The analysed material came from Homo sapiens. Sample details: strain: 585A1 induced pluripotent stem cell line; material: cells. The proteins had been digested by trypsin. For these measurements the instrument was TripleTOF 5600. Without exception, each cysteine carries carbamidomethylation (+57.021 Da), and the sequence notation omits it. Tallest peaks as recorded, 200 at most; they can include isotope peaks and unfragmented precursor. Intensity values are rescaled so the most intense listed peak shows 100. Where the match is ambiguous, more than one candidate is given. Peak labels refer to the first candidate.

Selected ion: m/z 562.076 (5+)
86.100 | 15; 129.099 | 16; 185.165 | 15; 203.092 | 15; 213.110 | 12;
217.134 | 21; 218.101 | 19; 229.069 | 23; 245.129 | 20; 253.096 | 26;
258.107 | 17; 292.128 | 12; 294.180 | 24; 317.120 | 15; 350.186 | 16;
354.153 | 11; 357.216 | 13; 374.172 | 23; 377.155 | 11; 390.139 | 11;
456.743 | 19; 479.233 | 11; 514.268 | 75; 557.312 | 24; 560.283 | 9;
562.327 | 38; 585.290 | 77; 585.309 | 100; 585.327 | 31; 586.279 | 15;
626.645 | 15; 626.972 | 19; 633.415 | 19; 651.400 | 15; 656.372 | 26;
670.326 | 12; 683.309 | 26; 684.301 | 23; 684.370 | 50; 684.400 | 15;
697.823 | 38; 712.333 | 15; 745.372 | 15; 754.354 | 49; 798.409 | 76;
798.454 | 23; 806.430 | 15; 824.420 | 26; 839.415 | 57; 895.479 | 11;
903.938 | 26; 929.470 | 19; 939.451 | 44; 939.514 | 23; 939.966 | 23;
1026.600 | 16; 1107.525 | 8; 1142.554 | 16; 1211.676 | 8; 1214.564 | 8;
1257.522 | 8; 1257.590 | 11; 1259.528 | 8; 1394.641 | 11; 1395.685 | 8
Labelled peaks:
| m/z | ion |
|---|---|
| 294.180 | y2+ +FK |
| 683.309 | y5+ +MEE |
| 1142.554 | y9+ |
| 1257.590 | y10+ +D |
| 1394.641 | y11+ +H |
| 697.823 | y11++ |
| 754.354 | y12++ +I |
| 839.415 | y14++ +GI |
| 903.938 | y15++ +E |
| 939.451 | y16++ +A |
| 626.645 | y16+++ |
| 670.326 | y17+++ +M |
| 514.268 | b4+ |
| 585.290 | b5+ +A |
| 684.370 | b6+ +V |
| 798.409 | b7+ +N |
| 929.470 | b8+ +M |
| 745.372 | y12-H2O++ |
| 1395.685 | b13-NH3+ |
| 656.372 | a6+ |
| 253.096 | int(HD) |
| 86.100 | immonium L/I |
Best hit: ERVEAVNMAEGIIHDTETKMEEFK
Probability: 99%
Other candidates: -
Chemical formula: C119H192N32O42S2; Calculated monoisotopic mass: 2805.3313 Da; Share of listed intensity explained: 47%; Bond coverage: 13 of 23; Protein match: Stress-70 protein, mitochondrial (HSPA9, P38646); Organism: Homo sapiens